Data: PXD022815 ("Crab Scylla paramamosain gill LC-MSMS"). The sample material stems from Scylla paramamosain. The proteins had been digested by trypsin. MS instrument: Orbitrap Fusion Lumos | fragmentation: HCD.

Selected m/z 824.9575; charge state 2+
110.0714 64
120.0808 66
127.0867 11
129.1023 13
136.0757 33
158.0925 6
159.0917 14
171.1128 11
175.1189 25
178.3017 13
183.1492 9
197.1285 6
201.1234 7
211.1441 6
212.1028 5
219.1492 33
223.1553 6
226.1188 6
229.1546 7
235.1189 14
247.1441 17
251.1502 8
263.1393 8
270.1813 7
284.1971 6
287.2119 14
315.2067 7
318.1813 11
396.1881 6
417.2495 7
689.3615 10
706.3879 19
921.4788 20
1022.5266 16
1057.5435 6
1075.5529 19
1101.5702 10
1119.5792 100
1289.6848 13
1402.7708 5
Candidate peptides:
* FVLGLPTGGTPLGTYR - 99%
Modified residues: none | Formula: C77H121N19O21 | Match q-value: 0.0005 | Species: Scylla paramamosain | Measured neutral mass: 1647.900 Da
Explained peaks: 120.08 is imm. F, 136.08 is imm. Y, 158.09 is y1-NH3, 171.11 is int. LG, 175.12 is y1, 183.15 is int. LP-CO, 211.14 is int. LP, 219.15 is a2, 247.14 is b2, 270.18 is int. VLG, 284.20 is int. LGL, 417.25 is b4, 689.36 is y6-NH3, 706.39 is y6, 921.48 is y9, 1022.53 is y10, 1101.57 is y11-H2O, 1119.58 is y11, 1289.68 is y13, 1402.77 is y14